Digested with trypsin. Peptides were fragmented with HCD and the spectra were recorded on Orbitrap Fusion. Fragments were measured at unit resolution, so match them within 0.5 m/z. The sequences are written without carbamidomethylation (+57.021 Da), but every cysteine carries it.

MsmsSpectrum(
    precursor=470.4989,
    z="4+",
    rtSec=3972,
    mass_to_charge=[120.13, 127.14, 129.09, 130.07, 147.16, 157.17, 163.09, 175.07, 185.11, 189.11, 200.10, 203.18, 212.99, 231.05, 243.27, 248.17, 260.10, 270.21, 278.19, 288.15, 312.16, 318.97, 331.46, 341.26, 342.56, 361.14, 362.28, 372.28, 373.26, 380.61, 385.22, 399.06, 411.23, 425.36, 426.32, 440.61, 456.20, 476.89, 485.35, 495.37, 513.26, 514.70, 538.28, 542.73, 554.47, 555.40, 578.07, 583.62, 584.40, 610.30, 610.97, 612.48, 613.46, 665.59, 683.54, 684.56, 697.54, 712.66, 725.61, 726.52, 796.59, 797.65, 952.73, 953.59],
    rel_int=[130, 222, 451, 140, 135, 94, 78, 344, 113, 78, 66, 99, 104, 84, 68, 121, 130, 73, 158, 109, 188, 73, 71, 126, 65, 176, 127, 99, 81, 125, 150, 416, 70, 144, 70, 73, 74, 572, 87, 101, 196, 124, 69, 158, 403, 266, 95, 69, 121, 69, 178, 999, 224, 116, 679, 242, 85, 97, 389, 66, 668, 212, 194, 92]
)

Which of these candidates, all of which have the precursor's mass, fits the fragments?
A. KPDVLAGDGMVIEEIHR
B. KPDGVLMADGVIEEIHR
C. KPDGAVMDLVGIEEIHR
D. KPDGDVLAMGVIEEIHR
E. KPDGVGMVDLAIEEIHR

It's D: KPDGDVLAMGVIEEIHR. Matches (b and y ions) = 16 for A, 19 for B, 17 for C, 23 for D and 15 for E.

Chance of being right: 99%
Assigned peaks: b6 (612.48) | y5 (683.54) | y6 or b8 (796.59) | y8 2+ (476.89) | b8 2+ (399.06) | y4 (554.47) | b7 (725.61) | y1 (175.07) | y5 M+1 (684.56) | b6 M+1 (613.46) | b5 (513.26) | y8 (952.73) | y2 (312.16) | y9 2+ or b11 2+ (542.73) | y3 (425.36) | b3 (341.26) | b5-H2O (495.37) | y10 2+ (578.07) | y8 M+1 (953.59) | a5 (485.35) | a7 (697.54) | b4 2+ (200.10) | b7 M+1 (726.52) | y5 2+ (342.56)